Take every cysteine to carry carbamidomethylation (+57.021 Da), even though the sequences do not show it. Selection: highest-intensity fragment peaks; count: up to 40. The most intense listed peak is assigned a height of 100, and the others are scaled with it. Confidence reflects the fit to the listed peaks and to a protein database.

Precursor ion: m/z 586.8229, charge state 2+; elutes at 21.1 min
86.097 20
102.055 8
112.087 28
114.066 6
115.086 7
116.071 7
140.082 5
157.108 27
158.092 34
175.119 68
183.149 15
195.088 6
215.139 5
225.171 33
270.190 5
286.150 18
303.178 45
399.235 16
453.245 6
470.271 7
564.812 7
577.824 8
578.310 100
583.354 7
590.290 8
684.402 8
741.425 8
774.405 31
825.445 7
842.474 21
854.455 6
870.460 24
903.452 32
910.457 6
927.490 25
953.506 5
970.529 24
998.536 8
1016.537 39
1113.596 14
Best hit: RLEALTGEGAR
How sure: uncertain, 50%
Runners-up: RIEALTGEGAR - uncertain, 50%
The sequence fits with Ile and with Leu.
Observed mass: 1171.631 Da
Peaks accounted for for the leading candidate: 86.097 -> imm L/I; 102.055 -> imm E; 112.087 -> imm R-17; 157.108 -> y(1)-18; 158.092 -> y(1)-17; 175.119 -> y(1); 215.139 -> int. LT; 270.190 -> b(2); 286.150 -> y(3)-17; 303.178 -> y(3); 399.235 -> b(3); 453.245 -> b(4)-17; 470.271 -> b(4); 577.824 -> precursor-18^2; 578.310 -> precursor-17^2; 583.354 -> b(5); 590.290 -> y(6); 684.402 -> b(6); 741.425 -> b(7); 774.405 -> y(8); 842.474 -> a(8); 870.460 -> b(8); 903.452 -> y(9); 910.457 -> b(9)-17; 927.490 -> b(9); 970.529 -> a(10); 998.536 -> b(10); 1016.537 -> y(10)

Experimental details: Source species: Hyphomicrobium sp. MC8b. Cell pellets lysed in LDS buffer with bead beating; short SDS-PAGE, single gel band in-gel trypsin digestion; nanoLC C18 90-min gradient on Q Exactive HF, Top20 data-dependent HCD, label-free quantification. Experimental condition: strain: MC8b; material: cells; medium: mineral minimal medium; time: exponential phase; genome: PRJEB40967. The digestion used trypsin. These spectra were measured on Q Exactive HF.